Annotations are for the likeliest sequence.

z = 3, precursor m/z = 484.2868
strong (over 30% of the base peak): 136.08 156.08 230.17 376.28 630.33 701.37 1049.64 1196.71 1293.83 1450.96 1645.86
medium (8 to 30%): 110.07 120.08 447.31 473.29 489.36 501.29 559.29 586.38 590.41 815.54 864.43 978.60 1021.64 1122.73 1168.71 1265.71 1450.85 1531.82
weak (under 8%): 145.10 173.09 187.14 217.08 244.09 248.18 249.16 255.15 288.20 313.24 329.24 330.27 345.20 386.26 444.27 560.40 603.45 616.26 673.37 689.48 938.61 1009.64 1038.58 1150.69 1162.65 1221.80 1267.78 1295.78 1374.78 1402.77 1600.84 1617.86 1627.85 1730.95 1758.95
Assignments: 110.07 = H immonium, 120.08 = F immonium, 136.08 = Y immonium, 156.08 = y1, 230.17 = cleaved tag, 255.15 = y2, 815.54 = b3, 978.60 = b4, 1021.64 = a5, 1049.64 = b5, 1168.71 = a6, 1196.71 = b6, 1267.78 = a7, 1295.78 = b7, 1450.85 = parent
Interpretation: (+229.16)-LK(+229.16)DYAFVH (prob. 95%)
Elemental formula: C64[13C]8H109N13[15N]2O16; Calculated mass: 1449.8386 Da; Precursor mass error: -0.0 ppm; Protein: Heterogeneous nuclear ribonucleoprotein R (HNRNPR, O43390); Protein positions: 373-380; Neutral mass: 1449.839 Da; Peptide ends: one end was not made by the enzyme

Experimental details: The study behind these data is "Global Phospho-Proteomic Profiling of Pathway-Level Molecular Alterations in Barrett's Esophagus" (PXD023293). The sample derives from Homo sapiens. The sample: material: esophageal biopsy; multiplexed: Barrett's esophagus, paired adjacent normal and non-Barrett's control biopsies. Proteolysis: trypsin. The mass spectrometer was Q Exactive HF-X. Fragments with a clear isotope pattern were recalculated as singly charged ions.